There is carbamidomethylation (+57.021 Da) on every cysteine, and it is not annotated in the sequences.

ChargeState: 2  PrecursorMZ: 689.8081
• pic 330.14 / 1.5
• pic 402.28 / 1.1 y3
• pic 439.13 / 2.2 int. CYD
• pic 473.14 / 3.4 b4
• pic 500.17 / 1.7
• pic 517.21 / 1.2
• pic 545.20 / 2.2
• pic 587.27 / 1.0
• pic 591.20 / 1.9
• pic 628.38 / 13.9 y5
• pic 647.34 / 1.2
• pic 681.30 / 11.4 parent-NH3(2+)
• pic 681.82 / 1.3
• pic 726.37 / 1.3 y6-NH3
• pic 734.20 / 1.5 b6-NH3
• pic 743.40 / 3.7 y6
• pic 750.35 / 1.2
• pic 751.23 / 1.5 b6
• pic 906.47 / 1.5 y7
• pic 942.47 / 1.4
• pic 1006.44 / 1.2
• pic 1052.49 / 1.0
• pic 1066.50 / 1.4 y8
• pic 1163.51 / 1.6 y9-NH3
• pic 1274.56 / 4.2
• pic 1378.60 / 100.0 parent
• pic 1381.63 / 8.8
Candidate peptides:
1) [Glu->pyro-Glu]-ESNCYDPERVK, medium, 70%
2) none of these, very low, 30%
Precursor neutral mass: 1377.602 Da

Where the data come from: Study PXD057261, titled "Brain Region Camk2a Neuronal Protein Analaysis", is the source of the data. Taxonomy: Mus musculus. Experimental condition: extract: BONCAT-labelled protein enrichment (DBCO beads). For digestion, trypsin was used. The data come from timsTOF Pro.